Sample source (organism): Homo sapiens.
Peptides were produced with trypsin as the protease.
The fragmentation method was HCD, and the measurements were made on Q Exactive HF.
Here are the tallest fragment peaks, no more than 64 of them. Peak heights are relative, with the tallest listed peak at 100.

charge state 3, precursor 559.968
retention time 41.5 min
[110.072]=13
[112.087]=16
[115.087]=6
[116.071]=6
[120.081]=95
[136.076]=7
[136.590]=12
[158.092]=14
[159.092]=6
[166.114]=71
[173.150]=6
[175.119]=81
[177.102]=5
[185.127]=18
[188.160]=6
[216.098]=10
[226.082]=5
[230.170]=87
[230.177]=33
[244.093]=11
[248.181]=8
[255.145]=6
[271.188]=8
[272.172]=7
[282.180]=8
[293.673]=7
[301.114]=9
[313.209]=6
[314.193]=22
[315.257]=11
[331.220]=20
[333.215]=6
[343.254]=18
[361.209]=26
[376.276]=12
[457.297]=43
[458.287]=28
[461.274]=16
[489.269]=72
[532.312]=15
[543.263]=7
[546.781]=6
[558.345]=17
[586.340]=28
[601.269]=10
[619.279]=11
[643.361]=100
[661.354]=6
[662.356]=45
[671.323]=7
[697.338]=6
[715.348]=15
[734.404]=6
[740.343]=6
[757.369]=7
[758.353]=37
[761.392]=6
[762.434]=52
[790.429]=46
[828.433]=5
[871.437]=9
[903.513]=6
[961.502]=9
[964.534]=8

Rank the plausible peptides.
(tmt)-LNEGFISQNDRR
Posterior probability: 99%
Next best: none

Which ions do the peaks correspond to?
b4 643.361
imm(F) 120.081
whole tag 230.170
y1 175.119
y2^2 166.114
a5 762.434
b5 790.429
b2 457.297
y6-NH3 758.353
b3 586.340
y2-NH3 314.193
y2 331.220
b1 343.254
a3 558.345
imm(R-NH3) 112.087
y1-NH3 158.092
a1 315.257
int. NE 244.093
int. SQ 216.098
y7-NH3 871.437
int. NEG 301.114
y5-NH3 671.323
y6-H2O 757.369
y4-NH3 543.263
b6 903.513
y2-H2O 313.209
y9^2 546.781
int. NE-H2O 226.082

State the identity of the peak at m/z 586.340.
The peak at m/z 586.340 is the ion b3, which here means the first 3 residues (LNE), charge 1+.